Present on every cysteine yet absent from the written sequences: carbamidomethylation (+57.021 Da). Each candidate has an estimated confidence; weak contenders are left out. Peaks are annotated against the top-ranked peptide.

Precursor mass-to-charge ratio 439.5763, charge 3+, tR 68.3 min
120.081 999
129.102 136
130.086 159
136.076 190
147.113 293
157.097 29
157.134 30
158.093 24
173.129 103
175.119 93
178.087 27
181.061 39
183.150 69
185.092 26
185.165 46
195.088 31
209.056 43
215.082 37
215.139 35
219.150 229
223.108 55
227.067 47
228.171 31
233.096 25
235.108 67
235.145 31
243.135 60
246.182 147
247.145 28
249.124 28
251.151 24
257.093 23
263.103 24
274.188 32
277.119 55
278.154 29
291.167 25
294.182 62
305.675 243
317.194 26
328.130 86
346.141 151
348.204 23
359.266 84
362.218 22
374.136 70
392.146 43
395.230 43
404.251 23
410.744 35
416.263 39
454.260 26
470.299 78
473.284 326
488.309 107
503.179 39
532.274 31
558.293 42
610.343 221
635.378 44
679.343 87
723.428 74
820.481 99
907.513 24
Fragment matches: 175.12 y1 +R; 317.19 y3 +AA; 416.26 y4 +V; 473.28 y5 +G; 610.34 y6 +H; 305.68 y6^2; 723.43 y7 +L; 362.22 y7^2; 820.48 y8 +P; 410.74 y8^2; 907.51 y9 +S; 454.26 y9^2; 247.15 b2 +FV; 158.09 y1-NH3; 219.15 a2; 129.10 int GV-CO; 157.10 int GV; 185.09 int SP; 195.09 int HG; 251.15 int LH; 348.20 int PLH; 120.08 immonium F; 136.08 immonium Y
Putative peptide: FVYSPLHGVAAR
P(correct): 0.99
Modifications: none | Explained intensity: 54% | Bonds covered: 9 of 11 | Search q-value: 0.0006 | Source protein: Phosphoglucomutase/phosphomannomutase, alpha/beta/alpha domain II (pgm, D5RAG9) | Stretches of unproven order: F1-V2

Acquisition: The material is from Fusobacterium nucleatum subsp. nucleatum ATCC 23726. Recorded for this sample: strain: ATCC 23726; material: cells; genome: NZ_CP028109.1. The digest was prepared with trypsin. How were the spectra acquired? On Orbitrap Fusion, using HCD.